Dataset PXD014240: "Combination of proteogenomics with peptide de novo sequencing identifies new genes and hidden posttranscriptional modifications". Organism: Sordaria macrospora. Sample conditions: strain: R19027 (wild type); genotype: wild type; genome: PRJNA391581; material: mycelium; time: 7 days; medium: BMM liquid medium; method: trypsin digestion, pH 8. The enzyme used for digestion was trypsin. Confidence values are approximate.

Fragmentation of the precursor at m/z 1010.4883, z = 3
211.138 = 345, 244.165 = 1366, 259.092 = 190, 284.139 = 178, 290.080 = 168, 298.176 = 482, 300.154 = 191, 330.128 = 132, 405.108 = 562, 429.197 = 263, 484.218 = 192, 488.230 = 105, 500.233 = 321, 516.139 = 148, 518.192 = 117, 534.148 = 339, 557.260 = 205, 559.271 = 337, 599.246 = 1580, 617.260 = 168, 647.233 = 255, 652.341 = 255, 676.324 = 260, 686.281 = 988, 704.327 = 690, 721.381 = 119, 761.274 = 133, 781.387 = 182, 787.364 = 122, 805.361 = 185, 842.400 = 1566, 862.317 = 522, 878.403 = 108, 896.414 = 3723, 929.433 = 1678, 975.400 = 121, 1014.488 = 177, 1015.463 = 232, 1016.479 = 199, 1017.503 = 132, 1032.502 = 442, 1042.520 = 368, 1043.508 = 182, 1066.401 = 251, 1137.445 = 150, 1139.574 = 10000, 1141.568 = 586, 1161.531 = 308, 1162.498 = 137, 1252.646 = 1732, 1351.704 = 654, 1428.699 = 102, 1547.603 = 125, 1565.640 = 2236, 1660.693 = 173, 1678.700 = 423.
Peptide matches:
  GLEEAGFTNIEC(+57.02)EDLVIPLSPWAEDPK	99%
Mods: carbamidomethylation on C12; Molecular formula: C135H205N31O46S; Calculated monoisotopic mass: 3028.4376 Da; Cleavages seen: 18 of 26; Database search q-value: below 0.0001; From protein: Methyltransferase (SMACR_09545, A0A8S8ZWZ3); Location: 295-321; Taxon: Sordaria macrospora; Residues whose order the peaks leave open: G1-E3, N9-I10, C12-D14, P21-W22, E24-D25, P26-K27
Annotated peaks: 244.17 y2, 259.09 EE internal, 284.14 PW internal, 290.08 EC(+57.02) internal, 298.18 PLS internal, 300.15 b3, 330.13 EEA internal, 405.11 C(+57.02)ED internal, 429.20 b4, 484.22 PWAE internal, 488.23 y4, 500.23 b5, 518.19 C(+57.02)EDL internal, 534.15 EC(+57.02)ED internal, 557.26 b6, 559.27 y5, 599.25 PWAED internal, 652.34 PLSPWA internal, 676.32 a7, 704.33 b7, 787.36 b8-18, 805.36 b8, 842.40 y7, 929.43 y8, 1014.49 b10-18, 1015.46 b10-17, 1032.50 b10, 1042.52 y9, 1139.57 y10, 1161.53 b11, 1252.65 y11, 1351.70 y12, 1547.60 b14-18, 1565.64 b14, 1660.69 b15-18, 1678.70 b15